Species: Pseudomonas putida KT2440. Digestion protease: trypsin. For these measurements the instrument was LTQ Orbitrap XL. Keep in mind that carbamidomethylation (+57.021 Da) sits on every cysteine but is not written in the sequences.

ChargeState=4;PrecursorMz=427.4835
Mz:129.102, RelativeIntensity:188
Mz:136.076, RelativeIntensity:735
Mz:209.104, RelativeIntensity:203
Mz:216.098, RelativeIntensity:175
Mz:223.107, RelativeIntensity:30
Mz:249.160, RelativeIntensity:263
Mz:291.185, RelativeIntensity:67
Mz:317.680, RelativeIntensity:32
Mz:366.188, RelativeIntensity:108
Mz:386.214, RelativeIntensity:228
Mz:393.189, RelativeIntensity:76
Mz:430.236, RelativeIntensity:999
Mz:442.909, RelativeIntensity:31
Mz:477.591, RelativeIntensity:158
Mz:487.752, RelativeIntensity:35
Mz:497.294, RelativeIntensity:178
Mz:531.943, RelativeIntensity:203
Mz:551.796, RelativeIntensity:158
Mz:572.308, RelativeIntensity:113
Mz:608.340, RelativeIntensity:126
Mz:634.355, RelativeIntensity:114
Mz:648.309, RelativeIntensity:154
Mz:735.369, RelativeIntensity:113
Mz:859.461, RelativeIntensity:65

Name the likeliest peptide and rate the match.
  LYSQIKDPQHHGRK (prob. 99%)

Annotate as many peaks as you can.
497.294: y4; 634.355: y5; 317.680: y5^2; 859.461: y7; 430.236: y7^2; 487.752: y8^2; 551.796: y9^2; 608.340: y10^2; 477.591: y12^3; 531.943: y13^3; 129.102: y1-18; 249.160: a2; 216.098: int. SQ; 136.076: imm(Y)

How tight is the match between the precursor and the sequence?
The expected m/z is 427.4826, making the error +2.1 ppm.

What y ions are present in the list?
y4, y5, y7, y8, y9, y10, y12 and y13.